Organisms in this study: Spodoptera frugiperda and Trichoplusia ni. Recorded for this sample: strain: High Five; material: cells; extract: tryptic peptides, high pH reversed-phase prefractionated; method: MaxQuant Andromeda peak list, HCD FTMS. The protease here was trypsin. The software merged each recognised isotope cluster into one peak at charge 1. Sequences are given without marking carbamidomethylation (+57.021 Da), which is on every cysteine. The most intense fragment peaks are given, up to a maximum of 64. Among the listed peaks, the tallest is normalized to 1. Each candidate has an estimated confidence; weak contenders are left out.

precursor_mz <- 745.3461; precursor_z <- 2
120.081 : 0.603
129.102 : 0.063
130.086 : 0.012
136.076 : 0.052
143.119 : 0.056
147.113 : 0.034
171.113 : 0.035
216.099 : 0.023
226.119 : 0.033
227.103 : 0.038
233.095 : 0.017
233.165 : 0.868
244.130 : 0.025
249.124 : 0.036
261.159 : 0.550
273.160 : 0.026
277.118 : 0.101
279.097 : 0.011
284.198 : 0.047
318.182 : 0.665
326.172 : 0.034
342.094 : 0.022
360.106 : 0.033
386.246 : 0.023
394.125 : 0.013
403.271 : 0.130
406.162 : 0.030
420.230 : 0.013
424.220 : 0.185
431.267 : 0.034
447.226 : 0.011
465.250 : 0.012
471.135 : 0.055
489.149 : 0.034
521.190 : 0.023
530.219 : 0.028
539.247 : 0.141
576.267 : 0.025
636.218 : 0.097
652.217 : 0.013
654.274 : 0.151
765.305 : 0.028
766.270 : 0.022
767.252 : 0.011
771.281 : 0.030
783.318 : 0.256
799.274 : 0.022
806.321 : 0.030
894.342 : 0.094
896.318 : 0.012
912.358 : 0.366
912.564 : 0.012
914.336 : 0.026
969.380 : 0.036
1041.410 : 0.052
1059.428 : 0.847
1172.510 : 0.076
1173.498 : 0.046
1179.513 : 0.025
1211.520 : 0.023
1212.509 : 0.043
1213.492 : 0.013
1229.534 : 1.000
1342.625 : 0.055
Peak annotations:
ion	m/z
y1 +K	147.113
y3 +YN	424.220
y4 +D	539.247
y5 +D	654.274
y6 +E	783.318
y7 +E	912.358
y8 +F	1059.428
y8 2+	530.219
y9 +L	1172.510
y11 +LG	1342.625
b2 +FL	261.159
b3 +G	318.182
b4 +L	431.267
b10	1229.534
y1-H2O	129.102
y1-NH3	130.086
y2-NH3	244.130
y6-H2O	765.305
y7-H2O	894.342
y8-H2O	1041.410
y10-NH3	1212.509
b10-H2O	1211.520
a2	233.165
a4	403.271
internal-LG-CO	143.119
internal-LG	171.113
internal-FE-CO	249.124
internal-FE	277.118
internal-DY	279.097
internal-LGL	284.198
internal-EDD-H2O	342.094
internal-EDD	360.106
internal-DDY	394.125
internal-FEE	406.162
internal-GLFE	447.226
internal-EEDD	489.149
internal-FEED	521.190
Imm-F	120.081
Imm-Y	136.076
Sequence: FLGLFEEDDYNK (very high)
Molecular formula: C69H96N14O23; Mass error: +0.2 ppm; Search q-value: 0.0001; Organism: Trichoplusia ni; Order taken from the database: none